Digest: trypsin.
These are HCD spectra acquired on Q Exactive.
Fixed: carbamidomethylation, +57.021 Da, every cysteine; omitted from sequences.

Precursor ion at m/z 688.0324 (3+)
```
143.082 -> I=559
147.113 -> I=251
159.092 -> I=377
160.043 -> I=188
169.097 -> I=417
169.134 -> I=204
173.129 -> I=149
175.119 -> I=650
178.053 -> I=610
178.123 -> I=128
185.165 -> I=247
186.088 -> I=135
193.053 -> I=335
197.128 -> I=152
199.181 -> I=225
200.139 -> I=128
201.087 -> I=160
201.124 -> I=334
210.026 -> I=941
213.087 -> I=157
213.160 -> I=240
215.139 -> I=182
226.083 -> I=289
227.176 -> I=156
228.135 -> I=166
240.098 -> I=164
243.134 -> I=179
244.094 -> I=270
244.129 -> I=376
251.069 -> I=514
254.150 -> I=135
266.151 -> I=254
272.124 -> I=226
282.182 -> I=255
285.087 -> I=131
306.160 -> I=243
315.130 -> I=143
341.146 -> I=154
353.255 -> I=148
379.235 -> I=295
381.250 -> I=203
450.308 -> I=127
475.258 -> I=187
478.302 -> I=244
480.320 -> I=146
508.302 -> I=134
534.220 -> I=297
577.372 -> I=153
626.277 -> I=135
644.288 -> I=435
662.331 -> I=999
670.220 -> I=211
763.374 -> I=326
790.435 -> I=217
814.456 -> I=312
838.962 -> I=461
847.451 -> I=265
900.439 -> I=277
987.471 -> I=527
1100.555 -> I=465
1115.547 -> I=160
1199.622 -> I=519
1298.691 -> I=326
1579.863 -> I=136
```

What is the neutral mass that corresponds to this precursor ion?
2061.075 Da, where the mass equals 3 times (m/z − 1.00728).

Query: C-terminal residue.
R = arginine.

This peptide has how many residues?
20 amino acid residues.

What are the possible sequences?
1) AAENPPALVVLSHTPMSATR - firm, 99%

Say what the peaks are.
175.119 = y1 | 662.331 = y6 | 763.374 = y7 | 900.439 = y8 | 987.471 = y9 | 1100.555 = y10 | 1199.622 = y11 | 1298.691 = y12 | 1579.863 = y15 | 790.435 = y15^2 | 838.962 = y16^2 | 143.082 = b2 | 272.124 = b3 | 244.129 = a3 | 266.151 = int PPA | 282.182 = int PAL | 315.130 = int AEN | 341.146 = int ENP | 379.235 = int PPAL | 381.250 = int PALV | 478.302 = int PPALV | 480.320 = int PALVV | 577.372 = int PPALVV

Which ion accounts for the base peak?
The ion y6 accounts for m/z 662.331: the last 6 residues (PMSATR), charge 1+.